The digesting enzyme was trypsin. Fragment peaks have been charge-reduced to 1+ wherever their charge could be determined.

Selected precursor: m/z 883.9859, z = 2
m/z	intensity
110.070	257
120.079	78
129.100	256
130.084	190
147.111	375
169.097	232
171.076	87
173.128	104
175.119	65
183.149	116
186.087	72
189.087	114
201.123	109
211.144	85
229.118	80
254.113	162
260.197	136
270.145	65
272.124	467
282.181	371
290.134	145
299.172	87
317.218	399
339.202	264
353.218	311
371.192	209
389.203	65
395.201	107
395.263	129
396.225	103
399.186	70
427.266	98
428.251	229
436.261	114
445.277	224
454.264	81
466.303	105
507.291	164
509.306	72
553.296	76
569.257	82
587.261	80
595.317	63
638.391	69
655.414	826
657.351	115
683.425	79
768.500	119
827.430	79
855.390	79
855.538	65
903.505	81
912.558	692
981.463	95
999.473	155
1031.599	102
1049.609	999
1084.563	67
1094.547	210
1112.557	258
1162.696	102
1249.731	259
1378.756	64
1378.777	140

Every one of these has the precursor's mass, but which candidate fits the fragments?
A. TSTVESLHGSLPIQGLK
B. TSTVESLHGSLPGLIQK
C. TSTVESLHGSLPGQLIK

Best fit: A
Matched b and y ions by option: 17 for A, 14 for B and 15 for C.

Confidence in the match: 99%
Fragment annotation:
1049.609,y10
655.414,y6
912.558,y9
272.124,b3-H2O
317.218,y3
147.111,y1
339.202,int(PIQ)
1249.731,y12
1112.557,b11
110.070,H immonium
428.251,y4-NH3
445.277,y4
1094.547,b11-H2O
371.192,b4-H2O
130.084,y1-NH3
999.473,b10
290.134,b3
1378.777,y13
260.197,y2
768.500,y7
183.149,int(LP-CO)
189.087,b2
201.123,int(TV)
395.201,int(SLHG)
173.128,int(TV-CO)
396.225,int(PIQG)
1031.599,y10-H2O
1162.696,y11
427.266,y4-H2O
981.463,b10-H2O
171.076,b2-H2O
299.172,int(IQG)
211.144,int(LP)
229.118,int(VE)
587.261,b6-H2O
186.087,int(QG)
509.306,int(PIQGL)
638.391,y6-NH3
1084.563,a11
389.203,b4
855.538,y8